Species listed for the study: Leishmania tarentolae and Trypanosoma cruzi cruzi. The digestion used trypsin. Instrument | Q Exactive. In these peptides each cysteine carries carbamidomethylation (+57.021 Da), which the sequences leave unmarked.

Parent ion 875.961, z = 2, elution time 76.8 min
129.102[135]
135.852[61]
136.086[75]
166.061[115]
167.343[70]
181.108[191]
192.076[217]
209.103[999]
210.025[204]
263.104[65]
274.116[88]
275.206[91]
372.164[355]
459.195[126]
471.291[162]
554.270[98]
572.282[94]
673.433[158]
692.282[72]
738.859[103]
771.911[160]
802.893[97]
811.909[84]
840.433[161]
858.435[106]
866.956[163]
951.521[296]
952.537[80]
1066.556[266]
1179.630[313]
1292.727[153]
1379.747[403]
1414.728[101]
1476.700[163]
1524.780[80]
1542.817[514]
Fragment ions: 275.206 (y2 +KK), 673.433 (y5 +RIE), 951.521 (y7 +YD), 1066.556 (y8 +D), 1179.630 (y9 +I), 1292.727 (y10 +L), 1379.747 (y11 +S), 1542.817 (y12 +Y), 771.911 (y12^2+), 840.433 (y13^2+ +H), 209.103 (b2 +AH), 372.164 (b3 +Y), 459.195 (b4 +S), 572.282 (b5 +L), 1476.700 (b12), 738.859 (b12^2+), 802.893 (b13^2+ +K), 129.102 (y1-H2O), 1524.780 (y12-H2O), 554.270 (b5-H2O), 181.108 (a2), 866.956 (precursor-H2O^2+)
Plausible peptides:
1. AHYSLIDYDRIEKK [99%]
PTMs: none; Theoretical neutral mass: 1749.9050 Da; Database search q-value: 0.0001; Neutral mass: 1749.907 Da; Order not fixed by the main ion series: Y8-D9, R10-E12